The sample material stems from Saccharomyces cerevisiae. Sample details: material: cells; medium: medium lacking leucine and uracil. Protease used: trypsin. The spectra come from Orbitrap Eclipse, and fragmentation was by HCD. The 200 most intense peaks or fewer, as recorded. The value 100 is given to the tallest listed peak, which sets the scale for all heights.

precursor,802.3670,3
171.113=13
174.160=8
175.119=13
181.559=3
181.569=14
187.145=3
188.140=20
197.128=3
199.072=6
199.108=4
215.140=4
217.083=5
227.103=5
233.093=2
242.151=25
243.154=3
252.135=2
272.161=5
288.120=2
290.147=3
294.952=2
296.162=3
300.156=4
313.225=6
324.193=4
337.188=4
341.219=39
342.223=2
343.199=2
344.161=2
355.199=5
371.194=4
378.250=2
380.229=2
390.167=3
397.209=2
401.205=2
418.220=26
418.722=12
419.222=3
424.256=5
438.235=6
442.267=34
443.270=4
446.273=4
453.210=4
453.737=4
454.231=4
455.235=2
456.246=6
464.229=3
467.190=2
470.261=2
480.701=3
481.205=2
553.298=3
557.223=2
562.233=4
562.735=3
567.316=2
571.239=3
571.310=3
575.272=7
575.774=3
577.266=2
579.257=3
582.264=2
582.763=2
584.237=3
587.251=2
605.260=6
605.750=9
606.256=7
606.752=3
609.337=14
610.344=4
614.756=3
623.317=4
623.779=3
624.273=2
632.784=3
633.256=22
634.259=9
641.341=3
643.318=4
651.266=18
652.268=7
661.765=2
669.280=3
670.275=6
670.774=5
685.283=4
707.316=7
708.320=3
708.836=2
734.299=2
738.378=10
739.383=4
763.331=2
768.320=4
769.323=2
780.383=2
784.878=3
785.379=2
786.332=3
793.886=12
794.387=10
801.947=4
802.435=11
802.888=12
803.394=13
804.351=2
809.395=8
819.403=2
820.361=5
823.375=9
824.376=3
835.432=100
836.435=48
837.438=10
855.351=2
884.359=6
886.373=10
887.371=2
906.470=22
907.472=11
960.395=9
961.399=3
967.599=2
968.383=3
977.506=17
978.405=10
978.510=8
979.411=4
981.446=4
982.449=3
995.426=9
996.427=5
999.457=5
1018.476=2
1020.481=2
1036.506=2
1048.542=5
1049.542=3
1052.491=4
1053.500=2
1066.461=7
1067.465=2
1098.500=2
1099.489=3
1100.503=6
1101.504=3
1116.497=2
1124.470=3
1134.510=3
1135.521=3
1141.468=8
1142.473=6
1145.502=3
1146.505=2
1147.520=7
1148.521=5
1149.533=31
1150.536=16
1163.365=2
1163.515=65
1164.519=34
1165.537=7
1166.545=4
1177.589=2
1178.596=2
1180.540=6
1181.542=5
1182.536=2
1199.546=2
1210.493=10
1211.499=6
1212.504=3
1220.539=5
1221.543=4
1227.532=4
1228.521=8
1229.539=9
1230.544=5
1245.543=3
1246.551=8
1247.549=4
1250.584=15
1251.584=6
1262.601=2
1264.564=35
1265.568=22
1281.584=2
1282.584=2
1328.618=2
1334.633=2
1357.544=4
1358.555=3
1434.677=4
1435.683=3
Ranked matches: {"EPYPDTTSSYSEAAAPEYTK[Acetyl]R": "99%"}
Modifications: acetylation on K20; Calculated monoisotopic mass: 2404.0707 Da; Precursor error: +3.5 ppm; Share of listed intensity explained: 29%; Bond coverage: 13 of 20; Source protein: THO complex subunit 2 (THO2, P53552); Residues: 1384-1404; Taxon: Saccharomyces cerevisiae; Residues the ladder does not order: E1-P2, P4-S9, T19-K20
Peak labels: 175.12 = y(1), 446.27 = y(3), 609.34 = y(4), 738.38 = y(5), 835.43 = y(6), 418.22 = y(6)^2, 906.47 = y(7), 453.74 = y(7)^2, 977.51 = y(8), 1048.54 = y(9), 1177.59 = y(10), 227.10 = b(2), 390.17 = b(3), 978.41 = b(9), 1141.47 = b(10), 1357.54 = b(12), 999.46 = y(18)-H2O^2, 584.24 = b(5)-H2O, 685.28 = b(6)-H2O, 786.33 = b(7)-H2O, 960.40 = b(9)-H2O, 1210.49 = b(11)-H2O, 199.11 = a(2), 288.12 = internal-SEA, 418.72 = y(6)^2 iso1, 419.22 = y(6)^2 iso2, 610.34 = y(4) iso1, 739.38 = y(5) iso1, 836.44 = y(6) iso1, 837.44 = y(6) iso2, 907.47 = y(7) iso1, 961.40 = b(9)-H2O iso1, 978.51 = y(8) iso1, 979.41 = b(9) iso1, 1049.54 = y(9) iso1, 1142.47 = b(10) iso1, 1178.60 = y(10) iso1, 1211.50 = b(11)-H2O iso1, 1212.50 = b(11)-H2O iso2, 1358.56 = b(12) iso1